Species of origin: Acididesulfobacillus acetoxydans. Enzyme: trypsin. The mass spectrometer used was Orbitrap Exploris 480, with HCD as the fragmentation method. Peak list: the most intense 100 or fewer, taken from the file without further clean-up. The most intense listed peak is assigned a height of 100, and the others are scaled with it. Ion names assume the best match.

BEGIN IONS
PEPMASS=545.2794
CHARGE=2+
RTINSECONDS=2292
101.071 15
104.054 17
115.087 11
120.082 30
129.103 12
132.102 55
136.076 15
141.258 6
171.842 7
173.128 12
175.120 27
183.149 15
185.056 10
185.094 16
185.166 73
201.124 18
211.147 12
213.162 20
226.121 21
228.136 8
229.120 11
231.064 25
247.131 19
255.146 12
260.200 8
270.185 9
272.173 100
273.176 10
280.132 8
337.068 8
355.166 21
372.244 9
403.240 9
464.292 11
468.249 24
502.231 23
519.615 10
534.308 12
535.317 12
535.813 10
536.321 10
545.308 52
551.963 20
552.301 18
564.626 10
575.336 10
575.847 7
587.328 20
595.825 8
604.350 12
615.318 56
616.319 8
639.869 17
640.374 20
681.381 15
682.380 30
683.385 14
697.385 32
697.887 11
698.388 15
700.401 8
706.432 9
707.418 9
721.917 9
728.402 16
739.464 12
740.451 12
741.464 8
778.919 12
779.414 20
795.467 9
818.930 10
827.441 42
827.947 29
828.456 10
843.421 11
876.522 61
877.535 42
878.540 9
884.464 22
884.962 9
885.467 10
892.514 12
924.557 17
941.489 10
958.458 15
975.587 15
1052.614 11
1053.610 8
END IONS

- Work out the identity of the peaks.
  y1 +L (132.102) | y2 +D (247.131) | b2 +LP (211.147) | b4 +QE (468.249) | b5 +F (615.318) | b6 +I (728.402) | b7 +D (843.421) | b8 +D (958.458) | y2-H2O (229.120) | a2 (183.149) | Imm-Q (101.071) | Imm-F (120.082) | b5+i (616.319)

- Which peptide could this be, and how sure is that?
  LPQEFIDDL
Estimated confidence: high
Could also be: none close

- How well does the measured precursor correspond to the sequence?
  The calculated m/z comes out at 545.2768, for an error of +4.8 ppm.

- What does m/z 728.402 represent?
  At m/z 728.402 the ion is b6, which denotes the first 6 residues (LPQEFI), charge 1+.

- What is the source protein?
  Universal stress protein UspA-like protein (DEACI_0472, A0A8S0VVN4), residues 169 to 177.